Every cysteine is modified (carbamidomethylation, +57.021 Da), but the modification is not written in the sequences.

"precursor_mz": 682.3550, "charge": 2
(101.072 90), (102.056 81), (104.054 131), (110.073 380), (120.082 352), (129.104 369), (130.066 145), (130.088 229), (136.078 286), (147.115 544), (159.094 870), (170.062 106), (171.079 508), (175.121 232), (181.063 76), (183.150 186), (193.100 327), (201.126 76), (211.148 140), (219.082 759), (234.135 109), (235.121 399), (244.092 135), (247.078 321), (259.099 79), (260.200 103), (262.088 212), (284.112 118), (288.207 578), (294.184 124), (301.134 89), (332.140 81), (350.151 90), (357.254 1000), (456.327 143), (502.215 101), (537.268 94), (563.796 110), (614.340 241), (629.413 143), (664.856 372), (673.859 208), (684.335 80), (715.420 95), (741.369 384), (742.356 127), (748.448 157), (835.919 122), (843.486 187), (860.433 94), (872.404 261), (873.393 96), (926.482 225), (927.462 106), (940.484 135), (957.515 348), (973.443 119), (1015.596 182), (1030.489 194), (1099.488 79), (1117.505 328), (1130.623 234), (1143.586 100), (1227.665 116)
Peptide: GYWNQQMVPIK
Chance of being right: 99%
PTMs: none
Formula: C63H94N16O16S
Theoretical neutral mass: 1362.6754 Da
Error: +14.7 ppm
Explained intensity: 36%
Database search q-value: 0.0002
Species: Homo sapiens
Peptide ends: one end was not made by the enzyme
Order not fixed by the main ion series: G1-Y2
Ion assignments: 101.072 [imm. Q], 104.054 [imm. M], 129.104 [y1-H2O], 130.088 [y1-NH3], 136.078 [imm. Y], 147.115 [y1], 159.094 [imm. W], 193.100 [a2], 260.200 [y2], 294.184 [y5++], 357.254 [y3], 456.327 [y4], 502.215 [internal NQQM], 563.796 [y9-NH3++], 715.420 [y6], 843.486 [y7], 940.484 [y8-NH3], 957.515 [y8], 1143.586 [y9]

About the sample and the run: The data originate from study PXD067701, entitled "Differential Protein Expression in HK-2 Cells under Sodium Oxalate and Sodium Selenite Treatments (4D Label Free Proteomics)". The material is from Homo sapiens. Sample details: strain: HK-2; material: cells. Proteolysis: trypsin. Spectra were recorded on Q Exactive using HCD fragmentation.